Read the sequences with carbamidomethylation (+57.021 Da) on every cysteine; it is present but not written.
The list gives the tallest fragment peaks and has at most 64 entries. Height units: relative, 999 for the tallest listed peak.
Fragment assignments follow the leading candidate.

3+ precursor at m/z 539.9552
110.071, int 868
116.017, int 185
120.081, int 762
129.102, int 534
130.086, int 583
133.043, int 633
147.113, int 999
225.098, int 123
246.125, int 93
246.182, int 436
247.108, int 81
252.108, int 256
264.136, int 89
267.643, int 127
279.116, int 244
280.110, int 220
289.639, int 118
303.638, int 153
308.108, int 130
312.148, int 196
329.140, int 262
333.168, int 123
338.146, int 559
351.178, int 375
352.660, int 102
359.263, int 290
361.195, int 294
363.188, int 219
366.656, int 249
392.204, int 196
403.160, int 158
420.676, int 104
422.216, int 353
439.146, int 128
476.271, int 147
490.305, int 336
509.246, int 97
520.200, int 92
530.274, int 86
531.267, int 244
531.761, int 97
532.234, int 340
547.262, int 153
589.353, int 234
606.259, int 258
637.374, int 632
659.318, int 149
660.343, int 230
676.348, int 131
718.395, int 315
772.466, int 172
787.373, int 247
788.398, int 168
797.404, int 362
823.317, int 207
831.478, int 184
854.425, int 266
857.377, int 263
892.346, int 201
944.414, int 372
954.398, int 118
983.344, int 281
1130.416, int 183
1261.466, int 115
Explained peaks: 147.113 is y1 +K, 363.188 is y3 +SE, 476.271 is y4 +L, 589.353 is y5 +L, 718.395 is y6 +E, 831.478 is y7 +L, 530.274 is b4, 659.318 is b5 +E, 787.373 is b6 +Q, 129.102 is y1-H2O, 130.086 is y1-NH3, 133.043 is immonium C(cam)
Proposed peptides:
1. KLCQEQLELLSEK	0.99
Modifications: only the fixed ones
Theoretical neutral mass: 1616.8444 Da
Precursor mass error: -0.4 ppm
Intensity explained: 26%
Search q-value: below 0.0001
Source protein: Caspase activity and apoptosis inhibitor 1 (CAAP1, Q9H8G2)
Protein's organism: Homo sapiens
Precursor neutral mass: 1616.844 Da
Order not fixed by the main ion series: K1-Q4, S11-E12

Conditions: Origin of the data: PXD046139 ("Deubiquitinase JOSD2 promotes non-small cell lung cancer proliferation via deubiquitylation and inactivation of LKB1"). Origin (species): Homo sapiens. Conditions of this sample: material: cell lysate affinity pull-down. The digest was prepared with trypsin. Instrument: Q Exactive Plus; fragmentation: HCD.